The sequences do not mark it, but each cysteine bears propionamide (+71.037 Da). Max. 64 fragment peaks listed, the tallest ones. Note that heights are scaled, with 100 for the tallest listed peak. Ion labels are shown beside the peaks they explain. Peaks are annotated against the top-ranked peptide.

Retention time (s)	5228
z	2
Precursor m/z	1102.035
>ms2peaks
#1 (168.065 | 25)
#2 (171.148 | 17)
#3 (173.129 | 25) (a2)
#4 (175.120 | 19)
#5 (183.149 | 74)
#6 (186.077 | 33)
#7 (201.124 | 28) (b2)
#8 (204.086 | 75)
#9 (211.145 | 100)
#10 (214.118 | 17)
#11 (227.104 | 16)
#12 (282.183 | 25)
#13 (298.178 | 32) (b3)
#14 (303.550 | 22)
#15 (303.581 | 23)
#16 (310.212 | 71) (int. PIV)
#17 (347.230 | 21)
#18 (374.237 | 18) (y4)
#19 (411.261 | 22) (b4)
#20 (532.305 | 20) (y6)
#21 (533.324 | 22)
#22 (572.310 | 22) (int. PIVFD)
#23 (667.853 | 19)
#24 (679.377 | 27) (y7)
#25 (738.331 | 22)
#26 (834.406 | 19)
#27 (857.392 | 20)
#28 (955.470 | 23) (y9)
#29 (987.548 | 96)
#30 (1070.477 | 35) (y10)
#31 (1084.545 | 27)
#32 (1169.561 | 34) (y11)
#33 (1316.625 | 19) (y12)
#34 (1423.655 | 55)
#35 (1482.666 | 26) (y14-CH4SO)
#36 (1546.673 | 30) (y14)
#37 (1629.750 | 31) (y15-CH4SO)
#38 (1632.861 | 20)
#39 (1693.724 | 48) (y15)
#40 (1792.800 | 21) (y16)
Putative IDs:
  SLPIVFDDFVDM[Oxidation]EFGTGAVK, 0.99
Modifications: oxidation on M12
Chemical formula: C101H151N21O32S
Calculated monoisotopic mass: 2202.0555 Da
Cleavages seen: 12 of 19
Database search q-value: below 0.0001
Protein match: Valine--tRNA ligase (VARS1, E1BLV6)
Residues: 573-592
Protein's organism: Bos taurus

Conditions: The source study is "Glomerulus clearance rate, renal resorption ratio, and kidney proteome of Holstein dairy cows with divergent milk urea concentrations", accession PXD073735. Organism: Bos taurus. Conditions of this sample: strain: German Holstein; material: kidney cortex and medulla; medium: total mixed ration, 15% crude protein. Protease for the digest: trypsin. MS used: Q Exactive HF.